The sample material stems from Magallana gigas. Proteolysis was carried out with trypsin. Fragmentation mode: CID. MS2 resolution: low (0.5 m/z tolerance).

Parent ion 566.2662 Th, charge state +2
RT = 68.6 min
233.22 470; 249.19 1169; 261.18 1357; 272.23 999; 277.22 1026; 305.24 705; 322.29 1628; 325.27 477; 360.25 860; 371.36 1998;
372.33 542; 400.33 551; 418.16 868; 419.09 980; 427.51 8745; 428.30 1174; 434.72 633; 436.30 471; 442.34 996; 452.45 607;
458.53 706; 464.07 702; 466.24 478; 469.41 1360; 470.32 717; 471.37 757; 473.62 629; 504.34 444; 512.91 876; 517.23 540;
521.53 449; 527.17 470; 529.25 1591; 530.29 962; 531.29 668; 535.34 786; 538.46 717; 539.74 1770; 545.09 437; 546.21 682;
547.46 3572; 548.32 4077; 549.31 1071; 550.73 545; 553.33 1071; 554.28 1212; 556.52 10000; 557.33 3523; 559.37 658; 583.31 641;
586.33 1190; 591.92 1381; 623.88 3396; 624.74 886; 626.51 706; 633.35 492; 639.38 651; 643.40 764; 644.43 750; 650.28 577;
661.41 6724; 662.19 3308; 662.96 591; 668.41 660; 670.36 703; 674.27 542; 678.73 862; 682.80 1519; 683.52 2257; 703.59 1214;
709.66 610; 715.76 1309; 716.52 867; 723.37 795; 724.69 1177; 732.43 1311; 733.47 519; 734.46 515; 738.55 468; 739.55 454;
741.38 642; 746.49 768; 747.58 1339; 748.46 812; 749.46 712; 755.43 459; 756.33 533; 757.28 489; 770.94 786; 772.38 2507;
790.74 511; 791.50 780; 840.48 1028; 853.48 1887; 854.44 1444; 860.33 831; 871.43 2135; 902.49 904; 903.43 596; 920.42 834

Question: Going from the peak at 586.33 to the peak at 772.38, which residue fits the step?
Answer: Observed difference: 186.05. Matching residue: tryptophan (W). Residue mass: 186.08.

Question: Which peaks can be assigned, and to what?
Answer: 272.23 y2+ +PR; 400.33 y3+ +Q; 471.37 y4+ +A; 586.33 y5+ +D; 772.38 y6+ +W; 871.43 y7+ +V; 261.18 b2+ +ME; 360.25 b3+ +V; 546.21 b4+ +W; 661.41 b5+ +D; 732.43 b6+ +A; 860.33 b7+ +Q; 755.43 y6-NH3+; 853.48 y7-H2O+; 643.40 b5-H2O+; 233.22 a2+; 733.47 b6+ isotope

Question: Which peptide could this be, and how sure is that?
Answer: {"MEVWDAQPR": "high"}

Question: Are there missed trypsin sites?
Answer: There are none.